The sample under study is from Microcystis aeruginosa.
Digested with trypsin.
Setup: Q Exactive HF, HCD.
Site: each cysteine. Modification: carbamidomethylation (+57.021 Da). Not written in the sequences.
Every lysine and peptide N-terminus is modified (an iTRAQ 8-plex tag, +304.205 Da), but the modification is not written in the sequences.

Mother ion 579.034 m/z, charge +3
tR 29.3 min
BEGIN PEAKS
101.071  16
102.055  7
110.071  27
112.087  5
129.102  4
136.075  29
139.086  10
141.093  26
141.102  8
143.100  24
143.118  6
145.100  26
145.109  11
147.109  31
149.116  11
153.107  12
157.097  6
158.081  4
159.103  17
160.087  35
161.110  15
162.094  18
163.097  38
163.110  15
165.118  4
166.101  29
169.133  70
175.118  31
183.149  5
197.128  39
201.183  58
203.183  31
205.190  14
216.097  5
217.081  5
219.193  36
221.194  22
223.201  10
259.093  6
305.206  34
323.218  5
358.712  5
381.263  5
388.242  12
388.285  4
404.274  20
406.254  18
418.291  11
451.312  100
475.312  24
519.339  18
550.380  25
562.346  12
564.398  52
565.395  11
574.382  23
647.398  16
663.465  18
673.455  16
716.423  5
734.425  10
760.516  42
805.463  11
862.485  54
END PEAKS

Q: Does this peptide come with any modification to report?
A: The answer is no.

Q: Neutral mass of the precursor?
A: Mass (neutral) 1734.080 Da, computed as (m/z − 1.00728) × 3.

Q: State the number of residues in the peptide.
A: Peptide length = 11 residues.

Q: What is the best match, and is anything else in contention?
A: TLQSAGIPVIK (prob. 0.99)

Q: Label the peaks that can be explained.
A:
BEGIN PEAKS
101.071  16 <immonium Q>
102.055  7 <n/a>
110.071  27 <n/a>
112.087  5 <n/a>
129.102  4 <n/a>
136.075  29 <n/a>
139.086  10 <n/a>
141.093  26 <n/a>
141.102  8 <n/a>
143.100  24 <n/a>
143.118  6 <n/a>
145.100  26 <n/a>
145.109  11 <n/a>
147.109  31 <n/a>
149.116  11 <n/a>
153.107  12 <n/a>
157.097  6 <n/a>
158.081  4 <n/a>
159.103  17 <n/a>
160.087  35 <n/a>
161.110  15 <n/a>
162.094  18 <n/a>
163.097  38 <n/a>
163.110  15 <n/a>
165.118  4 <n/a>
166.101  29 <n/a>
169.133  70 <n/a>
175.118  31 <n/a>
183.149  5 <n/a>
197.128  39 <n/a>
201.183  58 <n/a>
203.183  31 <n/a>
205.190  14 <n/a>
216.097  5 <int. SAG>
217.081  5 <n/a>
219.193  36 <n/a>
221.194  22 <n/a>
223.201  10 <n/a>
259.093  6 <n/a>
305.206  34 <n/a>
323.218  5 <n/a>
358.712  5 <n/a>
381.263  5 <n/a>
388.242  12 <n/a>
388.285  4 <n/a>
404.274  20 <n/a>
406.254  18 <b1>
418.291  11 <n/a>
451.312  100 <y1>
475.312  24 <n/a>
519.339  18 <b2>
550.380  25 <n/a>
562.346  12 <n/a>
564.398  52 <y2>
565.395  11 <n/a>
574.382  23 <n/a>
647.398  16 <b3>
663.465  18 <y3>
673.455  16 <n/a>
716.423  5 <b4-H2O>
734.425  10 <b4>
760.516  42 <y4>
805.463  11 <b5>
862.485  54 <b6>
END PEAKS